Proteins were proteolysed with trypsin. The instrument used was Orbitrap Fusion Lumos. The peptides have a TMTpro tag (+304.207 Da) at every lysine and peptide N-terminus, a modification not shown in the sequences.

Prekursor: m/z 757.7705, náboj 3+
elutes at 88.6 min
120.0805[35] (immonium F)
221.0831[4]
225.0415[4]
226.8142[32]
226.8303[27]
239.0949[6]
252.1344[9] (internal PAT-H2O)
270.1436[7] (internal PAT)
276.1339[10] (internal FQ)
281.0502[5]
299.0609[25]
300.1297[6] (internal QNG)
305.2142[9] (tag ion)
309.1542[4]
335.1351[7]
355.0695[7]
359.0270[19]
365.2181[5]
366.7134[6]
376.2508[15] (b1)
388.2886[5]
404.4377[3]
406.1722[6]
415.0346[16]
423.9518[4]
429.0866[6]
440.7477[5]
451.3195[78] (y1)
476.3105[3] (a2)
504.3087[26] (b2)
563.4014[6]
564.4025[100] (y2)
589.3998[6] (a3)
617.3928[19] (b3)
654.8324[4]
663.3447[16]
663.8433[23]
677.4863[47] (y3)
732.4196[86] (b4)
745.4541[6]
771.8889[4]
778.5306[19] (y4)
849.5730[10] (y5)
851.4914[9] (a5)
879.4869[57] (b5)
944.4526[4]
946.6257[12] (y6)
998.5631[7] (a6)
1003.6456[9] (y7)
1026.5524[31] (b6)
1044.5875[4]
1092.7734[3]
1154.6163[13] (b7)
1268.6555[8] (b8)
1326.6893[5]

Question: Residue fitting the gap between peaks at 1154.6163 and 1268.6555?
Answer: Between the peaks lies a gap of 114.0392, matching asparagine (N), for which the residue mass is 114.0429.

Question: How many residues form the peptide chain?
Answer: 15 amino acid residues.

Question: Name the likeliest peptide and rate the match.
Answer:
* AQLDFFQNGPATLLK (99%)

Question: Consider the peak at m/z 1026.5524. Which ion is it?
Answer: You are looking at b6 at m/z 1026.5524, which corresponds to the first 6 residues (AQLDFF), charge 1+.